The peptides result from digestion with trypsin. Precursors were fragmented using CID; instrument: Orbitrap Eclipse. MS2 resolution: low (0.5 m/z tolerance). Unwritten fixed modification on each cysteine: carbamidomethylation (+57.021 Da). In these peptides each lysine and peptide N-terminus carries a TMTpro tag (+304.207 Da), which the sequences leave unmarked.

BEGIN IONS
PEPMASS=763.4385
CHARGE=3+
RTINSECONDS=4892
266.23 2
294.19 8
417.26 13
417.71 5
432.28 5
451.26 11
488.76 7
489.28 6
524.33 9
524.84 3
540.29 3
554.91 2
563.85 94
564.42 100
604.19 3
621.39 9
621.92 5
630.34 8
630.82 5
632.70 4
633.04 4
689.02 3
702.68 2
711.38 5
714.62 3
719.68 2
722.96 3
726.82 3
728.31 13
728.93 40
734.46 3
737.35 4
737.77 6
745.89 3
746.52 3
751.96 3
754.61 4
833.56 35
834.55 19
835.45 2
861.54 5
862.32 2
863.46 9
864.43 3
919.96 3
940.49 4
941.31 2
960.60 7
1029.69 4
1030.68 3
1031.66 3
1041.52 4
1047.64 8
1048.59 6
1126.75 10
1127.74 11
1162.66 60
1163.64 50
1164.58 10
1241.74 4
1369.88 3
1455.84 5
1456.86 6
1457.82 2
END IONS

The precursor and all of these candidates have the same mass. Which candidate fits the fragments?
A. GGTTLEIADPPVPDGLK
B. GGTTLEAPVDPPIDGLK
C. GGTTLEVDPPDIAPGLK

The answer is A, GGTTLEIADPPVPDGLK. b and y ions with a match: 14 for A, 7 for B and 6 for C.

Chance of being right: 0.99
Peaks accounted for: y2 = 564.42 | y8++ = 563.85 | b9 = 1162.66 | b9 13C = 1163.64 | y5 = 833.56 | y5++ = 417.26 | b12++ = 728.31 | y1 = 451.26 | y8 = 1126.75 | b8++ = 524.33 | b8 = 1047.64 | b10++ = 630.34 | b8 13C = 1048.59 | b12 = 1455.84 | y7 = 1029.69 | b5 = 734.46 | y7 13C = 1030.68 | y8-H2O++ = 554.91